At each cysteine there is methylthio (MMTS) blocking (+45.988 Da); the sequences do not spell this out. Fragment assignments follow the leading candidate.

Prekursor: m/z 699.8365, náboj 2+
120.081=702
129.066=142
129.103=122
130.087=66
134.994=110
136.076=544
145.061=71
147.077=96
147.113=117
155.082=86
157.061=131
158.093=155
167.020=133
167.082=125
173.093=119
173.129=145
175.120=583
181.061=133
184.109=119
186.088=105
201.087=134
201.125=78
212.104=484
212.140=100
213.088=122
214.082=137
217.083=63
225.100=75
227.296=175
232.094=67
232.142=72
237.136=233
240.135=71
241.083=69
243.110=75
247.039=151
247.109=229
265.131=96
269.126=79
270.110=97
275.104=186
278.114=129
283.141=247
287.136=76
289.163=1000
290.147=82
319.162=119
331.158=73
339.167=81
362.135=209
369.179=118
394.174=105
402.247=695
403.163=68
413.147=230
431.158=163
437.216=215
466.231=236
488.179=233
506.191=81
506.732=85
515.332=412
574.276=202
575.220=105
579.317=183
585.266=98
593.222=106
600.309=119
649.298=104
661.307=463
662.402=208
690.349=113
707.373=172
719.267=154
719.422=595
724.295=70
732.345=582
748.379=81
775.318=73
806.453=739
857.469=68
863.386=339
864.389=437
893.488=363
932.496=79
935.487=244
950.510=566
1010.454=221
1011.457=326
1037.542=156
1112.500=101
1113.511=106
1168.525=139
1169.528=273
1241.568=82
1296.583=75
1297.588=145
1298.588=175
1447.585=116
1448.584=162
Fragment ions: 175.120 (y1); 232.142 (y2); 289.163 (y3); 402.247 (y4); 515.332 (y5); 662.402 (y6); 719.422 (y7); 806.453 (y8); 893.488 (y9); 950.510 (y10); 1037.542 (y11); 275.104 (b2); 362.135 (b3); 506.191 (b5); 593.222 (b6); 158.093 (y1-NH3); 932.496 (y10-H2O); 431.158 (b4-H2O); 488.179 (b5-H2O); 719.267 (b8-H2O); 247.109 (a2); 145.061 (int SG); 214.082 (int SSG-H2O); 232.094 (int SSG); 120.081 (imm F); 136.076 (imm Y)
Top hit: (-17.03)-QYSSGSSGFIIGGR, probability 99%
Calculated monoisotopic mass: 1397.6575 Da
Share of listed intensity explained: 43%
Cleavages seen: 12 of 13
Order not shown by the fragments: Q1-Y2

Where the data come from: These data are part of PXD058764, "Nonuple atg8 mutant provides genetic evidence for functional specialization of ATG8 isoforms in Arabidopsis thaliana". Taxon: Arabidopsis thaliana. Recorded for this sample: strain: Col-0; material: seedlings, 7-day-old; extract: streptavidin pull-down of biotinylated proteins, on-bead trypsin digest. Peptides were generated by digestion with trypsin. Spectra were acquired by HCD fragmentation; the instrument was Orbitrap Exploris 480.